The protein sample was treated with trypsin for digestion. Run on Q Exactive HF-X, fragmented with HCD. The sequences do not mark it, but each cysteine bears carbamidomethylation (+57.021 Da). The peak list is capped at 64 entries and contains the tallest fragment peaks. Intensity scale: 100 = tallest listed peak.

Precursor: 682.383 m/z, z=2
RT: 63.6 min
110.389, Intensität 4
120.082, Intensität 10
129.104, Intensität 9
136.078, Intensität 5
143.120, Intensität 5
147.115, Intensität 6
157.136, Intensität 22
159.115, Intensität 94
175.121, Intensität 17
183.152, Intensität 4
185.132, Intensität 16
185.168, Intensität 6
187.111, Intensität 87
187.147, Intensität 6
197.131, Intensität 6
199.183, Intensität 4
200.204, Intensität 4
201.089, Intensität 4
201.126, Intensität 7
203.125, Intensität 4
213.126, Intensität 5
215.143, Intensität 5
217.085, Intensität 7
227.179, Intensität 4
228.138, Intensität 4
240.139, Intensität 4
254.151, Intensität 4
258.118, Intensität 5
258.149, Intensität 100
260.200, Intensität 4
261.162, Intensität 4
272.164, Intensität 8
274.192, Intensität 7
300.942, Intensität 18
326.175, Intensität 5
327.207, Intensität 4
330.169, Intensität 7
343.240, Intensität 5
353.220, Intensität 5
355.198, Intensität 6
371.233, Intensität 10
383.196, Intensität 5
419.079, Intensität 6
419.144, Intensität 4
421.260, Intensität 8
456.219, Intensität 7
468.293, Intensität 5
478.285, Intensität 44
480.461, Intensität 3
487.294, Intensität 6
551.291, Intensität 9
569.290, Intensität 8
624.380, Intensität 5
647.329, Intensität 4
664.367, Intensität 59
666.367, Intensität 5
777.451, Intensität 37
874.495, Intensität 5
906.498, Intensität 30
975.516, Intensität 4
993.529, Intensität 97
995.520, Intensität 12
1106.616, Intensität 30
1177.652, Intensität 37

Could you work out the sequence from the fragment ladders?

The precursor m/z of 682.383 at charge 2+ translates to a neutral mass of 1362.751 Da.

y fragments, read from the C-terminus, starting with one water and one proton (19.018):
y1 175.121: +156.103 = R
y2 274.192: +99.071 = V
y3 421.260: +147.068 = F
y4 478.285: +57.025 = G
y5 664.367: +186.082 = W
y6 777.451: +113.084 = L/I
y7 906.498: +129.047 = E
y8 993.529: +87.031 = S
y9 1106.616: +113.087 = L/I
y10 1177.652: +71.036 = A
From the last y ion to the intact peptide (MH+): 186.11 = a gap that could be S + V

Series: b; read from: N-terminus; start: a proton (1.007):
b2 187.111: +186.104 = a gap that could be S + V
b3 258.149: +71.038 = A
b4 371.233: +113.084 = L/I

So far the sequence reads [186.104 Da]ALSELWGFVR, with masses in place of the unread parts. I and L are not distinguished.

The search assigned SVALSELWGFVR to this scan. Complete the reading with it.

SV weighs 186.100, for the gap of 186.104.
Its calculated mass is 1362.730 Da, and the precursor gives 1362.751.

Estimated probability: 99%
Labelled peaks: 175.121 is y1; 274.192 is y2; 421.260 is y3; 478.285 is y4; 664.367 is y5; 777.451 is y6; 906.498 is y7; 993.529 is y8; 1106.616 is y9; 1177.652 is y10; 187.111 is b2; 258.149 is b3; 371.233 is b4; 975.516 is y8-H2O; 240.139 is b3-H2O; 353.220 is b4-H2O; 159.115 is a2; 343.240 is a4; 157.136 is internal AL-CO; 185.132 is internal AL; 201.126 is internal LS; 217.085 is internal SE; 254.151 is internal ALS-H2O; 272.164 is internal ALS; 330.169 is internal LSE; 120.082 is imm F